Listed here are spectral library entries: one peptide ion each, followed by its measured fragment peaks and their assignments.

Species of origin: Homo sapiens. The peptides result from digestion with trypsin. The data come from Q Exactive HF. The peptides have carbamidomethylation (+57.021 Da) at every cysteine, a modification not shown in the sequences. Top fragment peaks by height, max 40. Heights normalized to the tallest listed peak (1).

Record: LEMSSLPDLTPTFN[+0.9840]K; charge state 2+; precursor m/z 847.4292
110.072 <0.21>
120.081 <0.27> imm(F)
129.103 <0.22> y1-H2O
136.076 <0.24>
147.113 <0.21> y1
159.093 <0.12>
173.129 <0.11> SL-CO internal
175.120 <0.23>
187.109 <0.08>
200.140 <0.15>
201.123 <0.10> SL internal
202.083 <0.16>
213.087 <0.10> PD internal
215.140 <0.39> a2
219.080 <0.08> MS internal
243.135 <0.66> b2
270.147 <0.08>
271.105 <0.09>
288.103 <0.13>
374.175 <0.09> b3
409.211 <0.14> y3
425.242 <0.09>
427.219 <0.08> PDLT internal
461.206 <0.13> b4
571.324 <0.53>
589.303 <0.12> y5-H2O
607.313 <0.74> y5
684.411 <0.08>
708.362 <0.14> y6
821.444 <0.14> y7
870.496 <0.08>
937.475 <0.08>
999.534 <0.11>
1015.518 <0.10> y9-H2O
1032.541 <0.09>
1033.527 <1.00> y9
1098.592 <0.12>
1146.617 <0.09> y10
1233.635 <0.10> y11
1320.679 <0.10> y12
Estimated confidence: 90%

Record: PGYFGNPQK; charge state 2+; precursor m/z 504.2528
115.087 <0.19>
120.081 <0.18> imm(F)
126.056 <0.15>
127.087 <0.29> a2
129.103 <0.34> y1-H2O
130.087 <0.18> y1-NH3
136.076 <0.78> imm(Y)
147.113 <0.35> y1
155.082 <1.00> b2
167.119 <0.07>
195.114 <0.14>
207.078 <0.06>
226.120 <0.41> PQ internal
233.129 <0.16>
258.145 <0.11> y2-NH3
261.124 <0.18>
275.173 <0.08> y2
279.135 <0.13>
283.144 <0.06>
290.151 <0.25> a3
310.177 <0.24>
312.103 <0.06>
318.146 <0.27> b3
319.143 <0.11> FGN internal
337.189 <0.16>
355.201 <0.08> y3-NH3
358.178 <0.15>
372.226 <0.81> y3
376.189 <0.62>
407.231 <0.87>
437.229 <0.07>
486.272 <0.22> y4
522.238 <0.06> b5
543.291 <0.23> y5
591.257 <0.07>
619.254 <0.17> b6-NH3
636.281 <0.16> b6
690.360 <0.28> y6
853.423 <0.16> y7
910.445 <0.48> y8
Estimated confidence: 99%